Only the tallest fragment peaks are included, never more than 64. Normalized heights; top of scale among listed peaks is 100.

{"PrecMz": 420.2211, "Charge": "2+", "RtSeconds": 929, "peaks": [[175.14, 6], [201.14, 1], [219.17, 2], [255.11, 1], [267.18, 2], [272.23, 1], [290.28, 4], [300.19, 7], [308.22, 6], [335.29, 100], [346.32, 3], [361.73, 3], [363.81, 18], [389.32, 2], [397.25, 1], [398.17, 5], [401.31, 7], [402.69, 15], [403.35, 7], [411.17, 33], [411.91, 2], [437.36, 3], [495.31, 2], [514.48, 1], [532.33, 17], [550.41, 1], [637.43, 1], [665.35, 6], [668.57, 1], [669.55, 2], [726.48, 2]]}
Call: LGHEIDR, probability 0.99
Mods: none; Calculated monoisotopic mass: 838.4297 Da; Share of listed intensity explained: 77%; Backbone bonds with an ion: 6 of 6; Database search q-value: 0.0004; From protein: Large ribosomal subunit protein bL9 (rplI, Q8A5S7); Position in protein: 105-111; Organism: Bacteroides thetaiotaomicron; Neutral mass: 838.428 Da; Stretches of unproven order: none
Identified fragments:
y1: 175.14
b4++: 219.17
b3: 308.22
y5++: 335.29
y6++: 363.81
y3: 403.35
p-H2O++: 411.17
b4: 437.36
y4: 532.33
b5: 550.41
b6: 665.35
y5: 669.55

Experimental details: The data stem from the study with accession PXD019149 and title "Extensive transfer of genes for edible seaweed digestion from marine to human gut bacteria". The sample was obtained from Bacteroides thetaiotaomicron. Sample conditions: strain: 3731. enzyme=trypsin. Spectra from LTQ Orbitrap Classic, fragmentation method CID. The fragment scans are low resolution (about ±0.5 m/z).